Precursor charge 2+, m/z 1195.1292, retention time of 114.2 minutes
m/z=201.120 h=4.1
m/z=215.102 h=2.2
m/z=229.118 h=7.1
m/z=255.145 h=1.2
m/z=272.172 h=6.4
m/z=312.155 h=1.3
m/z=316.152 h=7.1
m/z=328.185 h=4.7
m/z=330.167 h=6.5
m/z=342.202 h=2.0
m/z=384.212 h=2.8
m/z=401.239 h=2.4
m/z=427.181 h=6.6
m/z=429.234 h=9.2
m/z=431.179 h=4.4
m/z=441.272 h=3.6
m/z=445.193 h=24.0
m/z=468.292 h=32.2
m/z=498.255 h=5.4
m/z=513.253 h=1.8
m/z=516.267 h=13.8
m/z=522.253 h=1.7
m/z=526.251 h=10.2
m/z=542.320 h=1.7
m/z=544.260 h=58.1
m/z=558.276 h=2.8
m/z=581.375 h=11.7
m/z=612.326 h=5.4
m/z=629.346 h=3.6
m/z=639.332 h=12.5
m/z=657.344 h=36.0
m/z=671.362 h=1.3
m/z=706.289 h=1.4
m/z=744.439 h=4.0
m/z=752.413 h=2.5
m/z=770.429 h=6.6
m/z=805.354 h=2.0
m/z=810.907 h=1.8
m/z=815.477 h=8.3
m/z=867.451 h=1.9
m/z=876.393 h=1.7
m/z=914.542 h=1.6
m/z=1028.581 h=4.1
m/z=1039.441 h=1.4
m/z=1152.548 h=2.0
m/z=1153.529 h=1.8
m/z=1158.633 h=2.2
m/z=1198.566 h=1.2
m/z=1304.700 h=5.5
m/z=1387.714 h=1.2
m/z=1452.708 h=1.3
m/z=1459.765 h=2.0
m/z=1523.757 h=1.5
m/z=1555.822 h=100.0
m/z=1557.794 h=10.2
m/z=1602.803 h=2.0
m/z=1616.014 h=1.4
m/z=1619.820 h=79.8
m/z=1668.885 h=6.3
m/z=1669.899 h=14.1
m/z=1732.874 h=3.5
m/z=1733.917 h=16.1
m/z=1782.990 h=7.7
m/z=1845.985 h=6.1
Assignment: DLTDVIIPAM[Oxidation]FENVAYIPVPR
Match confidence: 99%
Not ruled out: -
Precursor error: +1.6 ppm
Bonds covered: 14 of 20
From protein: DNA ligase (SMACR_00082, A0A8S8ZKB7)
Measured neutral mass: 2388.244 Da
Annotation: internal DV (215.102); b2 (229.118); y2-NH3 (255.145); y2 (272.172); b3-H2O (312.155); internal TDV (316.152); internal DVI (328.185); b3 (330.167); b4-H2O (427.181); internal LTDV (429.234); internal DVII (441.272); b4 (445.193); y4 (468.292); a5 (516.267); b5-H2O (526.251); b5 (544.260); y5 (581.375); a6 (629.346); b6-H2O (639.332); b6 (657.344); internal PAM[Oxidation]FEN (706.289); y6 (744.439); b7-H2O (752.413); b7 (770.429); y7 (815.477); y8 (914.542); y9 (1028.581); y11 (1304.700); y14-CH4SO (1555.822); y14-NH3 (1602.803); y14 (1619.820); y16 (1845.985)

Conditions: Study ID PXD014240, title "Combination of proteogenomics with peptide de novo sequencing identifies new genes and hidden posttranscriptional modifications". Species: Sordaria macrospora. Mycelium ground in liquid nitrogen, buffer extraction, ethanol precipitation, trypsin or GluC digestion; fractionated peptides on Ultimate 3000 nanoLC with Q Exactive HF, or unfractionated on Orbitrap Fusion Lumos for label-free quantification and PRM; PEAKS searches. Protein digestion was performed with trypsin.